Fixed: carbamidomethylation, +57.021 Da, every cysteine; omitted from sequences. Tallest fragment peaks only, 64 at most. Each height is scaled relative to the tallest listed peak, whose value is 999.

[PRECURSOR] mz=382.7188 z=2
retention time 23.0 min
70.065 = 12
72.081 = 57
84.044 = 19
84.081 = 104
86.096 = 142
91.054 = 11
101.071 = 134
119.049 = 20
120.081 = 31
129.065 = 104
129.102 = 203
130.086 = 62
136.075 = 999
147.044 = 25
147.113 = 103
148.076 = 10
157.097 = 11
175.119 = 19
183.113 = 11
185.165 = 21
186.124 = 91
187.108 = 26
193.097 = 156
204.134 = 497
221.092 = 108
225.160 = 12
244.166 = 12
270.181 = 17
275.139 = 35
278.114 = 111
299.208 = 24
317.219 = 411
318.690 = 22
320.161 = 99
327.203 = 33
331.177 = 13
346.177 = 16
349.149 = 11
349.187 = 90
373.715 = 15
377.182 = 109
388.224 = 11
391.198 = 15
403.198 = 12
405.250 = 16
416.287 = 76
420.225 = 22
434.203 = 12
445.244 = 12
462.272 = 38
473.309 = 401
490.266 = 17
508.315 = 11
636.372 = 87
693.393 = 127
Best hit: AGYGVIGK
ID confidence: confident
Next best: none
Calculated monoisotopic mass: 763.4228 Da
Error: +0.3 ppm
Precursor neutral mass: 763.423 Da
Order not fixed by the main ion series: none
Peaks accounted for: 147.113 y1 | 204.134 y2 | 317.219 y3 | 416.287 y4 | 473.309 y5 | 636.372 y6 | 318.690 y6++ | 693.393 y7 | 129.065 b2 | 349.149 b4 | 129.102 y1-H2O | 130.086 y1-NH3 | 186.124 y2-H2O | 187.108 y2-NH3 | 299.208 y3-H2O | 101.071 a2 | 373.715 precursor-H2O++ | 157.097 GV internal | 193.097 GY-CO internal | 221.092 GY internal | 270.181 GVI internal | 278.114 GYG internal | 320.161 YGV internal | 327.203 GVIG internal | 377.182 GYGV internal | 72.081 imm(V) | 84.081 imm(K-NH3) | 86.096 imm(L/I) | 136.075 imm(Y)

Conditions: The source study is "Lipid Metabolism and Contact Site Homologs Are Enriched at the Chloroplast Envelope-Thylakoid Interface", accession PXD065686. Derived from Lathyrus oleraceus. Conditions of this sample: material: chloroplast membrane fraction; extract: sucrose gradient membrane fraction, in-gel tryptic digest. Protease used: trypsin. MS used: Orbitrap Eclipse.